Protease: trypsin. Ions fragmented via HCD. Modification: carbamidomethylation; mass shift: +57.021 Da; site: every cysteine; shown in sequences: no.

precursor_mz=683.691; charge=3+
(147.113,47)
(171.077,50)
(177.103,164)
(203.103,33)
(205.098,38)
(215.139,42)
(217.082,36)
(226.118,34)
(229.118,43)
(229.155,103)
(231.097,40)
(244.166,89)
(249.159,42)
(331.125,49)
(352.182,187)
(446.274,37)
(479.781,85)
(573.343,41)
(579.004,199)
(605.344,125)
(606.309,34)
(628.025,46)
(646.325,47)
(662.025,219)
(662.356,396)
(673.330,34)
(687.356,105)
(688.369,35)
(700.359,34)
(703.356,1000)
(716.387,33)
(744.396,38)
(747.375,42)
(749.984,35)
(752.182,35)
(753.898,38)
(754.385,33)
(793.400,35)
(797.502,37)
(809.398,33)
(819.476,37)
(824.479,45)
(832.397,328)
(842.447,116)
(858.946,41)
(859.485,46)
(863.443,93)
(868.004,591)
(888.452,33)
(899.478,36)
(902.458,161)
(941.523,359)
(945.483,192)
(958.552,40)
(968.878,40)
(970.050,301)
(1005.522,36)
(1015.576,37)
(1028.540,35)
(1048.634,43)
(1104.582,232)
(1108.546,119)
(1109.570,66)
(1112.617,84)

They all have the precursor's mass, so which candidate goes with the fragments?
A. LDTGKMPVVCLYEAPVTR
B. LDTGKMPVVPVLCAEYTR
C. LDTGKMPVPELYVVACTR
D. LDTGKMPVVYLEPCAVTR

D.

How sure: confident, 99%
Fragment ions:
446.274: y4+
606.309: y5+
703.356: y6+
352.182: y6++
832.397: y7+
945.483: y8+
1108.546: y9+
229.118: b2+
646.325: b6+
842.447: b8+
941.523: b9+
1104.582: b10+
902.458: y16-NH3++
793.400: b14-H2O++
217.082: DT internal